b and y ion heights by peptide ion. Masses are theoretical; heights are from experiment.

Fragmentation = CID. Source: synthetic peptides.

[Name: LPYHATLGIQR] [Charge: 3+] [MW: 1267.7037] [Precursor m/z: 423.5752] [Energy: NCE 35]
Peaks
{175.119, 1} y1, {208.634, 1} y3^2+, {211.144, 3} b2, {237.145, 3} y4^2+, {291.655, 3} b5^2+, {293.687, 6} y5^2+, {303.178, 13} y2, {342.179, 9} b6^2+, {344.211, 2} y6^2+, {379.730, 16} y7^2+
{398.721, 10} b7^2+, {416.262, 7} y3, {448.259, 4} y8^2+, {473.283, 38} y4, {483.774, 3} b9^2+, {511.266, 3} b4, {529.791, 26} y9^2+, {578.317, 100} y10^2+, {582.303, 2} b5, {586.367, 12} y5
{683.351, 7} b6, {687.415, 3} y6, {758.452, 3} y7, {796.435, 3} b7, {853.457, 2} b8

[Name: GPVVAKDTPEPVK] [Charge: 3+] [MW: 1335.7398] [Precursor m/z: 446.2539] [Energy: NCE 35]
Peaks
{155.081, 10} b2, {254.150, 13} b3, {276.679, 1} b6^2+, {285.168, 12} y5^2+, {334.192, 1} b7^2+, {335.692, 2} y6^2+, {343.234, 5} y3, {353.218, 8} b4, {384.716, 7} b8^2+, {393.206, 1} y7^2+
{424.255, 4} b5, {457.253, 4} y8^2+, {472.277, 1} y4, {492.772, 38} y9^2+, {497.764, 2} b10^2+, {542.306, 100} y10^2+, {546.290, 1} b11^2+, {552.350, 1} b6, {569.329, 19} y5, {591.840, 82} y11^2+
{595.824, 2} b12^2+, {640.366, 1} y12^2+, {667.377, 1} b7, {670.377, 2} y6, {768.425, 5} b8, {785.404, 3} y7

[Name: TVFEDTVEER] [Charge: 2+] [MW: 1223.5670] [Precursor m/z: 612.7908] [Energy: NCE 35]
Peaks
{201.123, 14} b2, {304.162, 5} y2, {348.192, 5} b3, {433.204, 12} y3, {477.234, 7} b4, {512.733, 76} y8^2+, {532.273, 6} y4, {562.267, 2} y9^2+, {592.261, 6} b5, {633.320, 8} y5
{693.309, 3} b6, {748.347, 20} y6, {792.377, 3} b7, {877.390, 16} y7, {921.420, 3} b8, {1024.458, 100} y8, {1050.463, 2} b9